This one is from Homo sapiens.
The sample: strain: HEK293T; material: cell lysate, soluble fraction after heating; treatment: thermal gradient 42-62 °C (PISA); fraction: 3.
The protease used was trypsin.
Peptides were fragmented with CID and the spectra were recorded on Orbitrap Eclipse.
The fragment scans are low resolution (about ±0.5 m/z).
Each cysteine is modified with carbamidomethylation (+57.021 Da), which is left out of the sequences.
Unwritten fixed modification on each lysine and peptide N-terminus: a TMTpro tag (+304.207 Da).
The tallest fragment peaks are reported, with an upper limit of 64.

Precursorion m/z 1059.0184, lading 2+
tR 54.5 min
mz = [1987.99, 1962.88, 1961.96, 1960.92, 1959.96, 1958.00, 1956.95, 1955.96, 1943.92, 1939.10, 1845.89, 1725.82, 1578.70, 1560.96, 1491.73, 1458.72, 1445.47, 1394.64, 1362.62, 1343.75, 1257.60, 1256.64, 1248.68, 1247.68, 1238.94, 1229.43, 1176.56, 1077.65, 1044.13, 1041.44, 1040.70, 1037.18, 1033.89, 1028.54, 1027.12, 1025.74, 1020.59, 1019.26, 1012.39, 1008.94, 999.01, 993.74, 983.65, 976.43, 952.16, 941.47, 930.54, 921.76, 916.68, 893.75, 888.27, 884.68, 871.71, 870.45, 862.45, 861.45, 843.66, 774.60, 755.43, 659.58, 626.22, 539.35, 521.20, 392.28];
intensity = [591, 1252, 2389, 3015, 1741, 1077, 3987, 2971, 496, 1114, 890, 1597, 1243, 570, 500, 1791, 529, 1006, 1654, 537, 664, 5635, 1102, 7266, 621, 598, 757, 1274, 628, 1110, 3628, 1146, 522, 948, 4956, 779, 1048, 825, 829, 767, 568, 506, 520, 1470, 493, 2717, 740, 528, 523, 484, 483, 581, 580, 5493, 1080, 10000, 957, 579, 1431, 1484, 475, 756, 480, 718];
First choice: SFSEDAVTDSSGSGTLPR, secure
Molecular formula: C82[13C]7H142N22[15N]2O35
Precursor mass error: -1.1 ppm
Explained intensity: 53%
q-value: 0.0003
Species: Homo sapiens
Measured neutral mass: 2116.022 Da
Residues whose order the peaks leave open: S11-L16, P17-R18
Fragment ions: y8 774.60 | y9 861.45 | y10 976.43 | y11 1077.65 | y12 1176.56 | y13 1247.68 | y14 1362.62 | y15 1491.73 | y16 1578.70 | y17 1725.82 | b1 392.28 | b2 539.35 | b4 755.43 | b5 870.45 | b6 941.47 | b7 1040.70 | b9 1256.64 | b10 1343.75 | b16 1845.89 | b2-H2O 521.20 | y9 M+1 862.45 | y13 M+1 1248.68 | b9 M+1 1257.60